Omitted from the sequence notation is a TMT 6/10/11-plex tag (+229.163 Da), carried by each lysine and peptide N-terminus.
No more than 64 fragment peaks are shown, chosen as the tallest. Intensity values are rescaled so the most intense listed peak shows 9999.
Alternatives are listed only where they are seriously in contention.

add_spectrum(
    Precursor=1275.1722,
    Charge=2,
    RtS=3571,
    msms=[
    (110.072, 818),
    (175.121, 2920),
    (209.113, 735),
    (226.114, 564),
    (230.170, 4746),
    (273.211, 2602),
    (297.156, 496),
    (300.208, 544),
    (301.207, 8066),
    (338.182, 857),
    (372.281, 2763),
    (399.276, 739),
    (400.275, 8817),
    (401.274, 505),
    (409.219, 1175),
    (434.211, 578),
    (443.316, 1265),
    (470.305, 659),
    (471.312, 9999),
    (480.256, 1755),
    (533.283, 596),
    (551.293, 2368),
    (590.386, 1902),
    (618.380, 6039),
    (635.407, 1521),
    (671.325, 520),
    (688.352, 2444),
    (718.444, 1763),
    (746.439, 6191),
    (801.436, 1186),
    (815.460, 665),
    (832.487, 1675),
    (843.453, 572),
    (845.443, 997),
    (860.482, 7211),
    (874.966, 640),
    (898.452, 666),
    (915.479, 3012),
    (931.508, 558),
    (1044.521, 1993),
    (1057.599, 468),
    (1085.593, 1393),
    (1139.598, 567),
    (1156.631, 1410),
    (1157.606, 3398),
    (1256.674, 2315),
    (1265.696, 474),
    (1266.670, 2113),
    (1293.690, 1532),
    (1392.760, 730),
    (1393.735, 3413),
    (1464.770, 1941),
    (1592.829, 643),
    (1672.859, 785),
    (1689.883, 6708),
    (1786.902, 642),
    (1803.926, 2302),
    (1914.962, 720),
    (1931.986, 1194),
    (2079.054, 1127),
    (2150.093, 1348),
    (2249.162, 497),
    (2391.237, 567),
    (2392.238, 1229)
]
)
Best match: AVAFQNPQAHVIENLHAAAYR
Confidence: very high
Modified residues: only the fixed ones; Chemical formula: C112[13C]4H178N33[15N]O31; Calculated mass: 2548.3502 Da; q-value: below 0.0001; Order taken from the database: none
Ion assignments: 110.072 (Imm-H), 175.121 (y_1), 230.170 (whole tag), 273.211 (a_1), 297.156 (internal PQA), 301.207 (b_1), 338.182 (y_2), 372.281 (a_2), 400.275 (b_2), 409.219 (y_3), 443.316 (a_3), 471.312 (b_3), 480.256 (y_4), 533.283 (internal PQAHV), 551.293 (y_5), 590.386 (a_4), 618.380 (b_4), 671.325 (y_6-NH3), 688.352 (y_6), 718.444 (a_5), 746.439 (b_5), 801.436 (y_7), 832.487 (a_6), 843.453 (b_6-NH3), 845.443 (y_15²⁺), 860.482 (b_6), 874.966 (b_14²⁺), 898.452 (y_8-NH3), 915.479 (y_8), 931.508 (b_15²⁺), 1044.521 (y_9), 1057.599 (a_8), 1085.593 (b_8), 1139.598 (b_9-NH3), 1156.631 (b_9), 1157.606 (y_10), 1256.674 (y_11), 1265.696 (a_10), 1266.670 (precursor-NH3²⁺), 1293.690 (b_10), 1392.760 (b_11), 1393.735 (y_12), 1464.770 (y_13), 1592.829 (y_14), 1672.859 (y_15-NH3), 1689.883 (y_15), 1786.902 (y_16-NH3), 1803.926 (y_16), 1914.962 (y_17-NH3), 1931.986 (y_17), 2079.054 (y_18), 2150.093 (y_19), 2249.162 (y_20)

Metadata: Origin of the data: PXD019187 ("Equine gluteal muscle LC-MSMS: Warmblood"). The sample analysed here came from Equus caballus. Conditions of this sample: strain: Warmblood; material: gluteus medius muscle; mixed groups: myofibrillar myopathy and control horses in one TMT10 set; extract: RIPA buffer protein extract, tryptic peptides. Proteolysis was carried out with trypsin. Acquired on Q Exactive HF.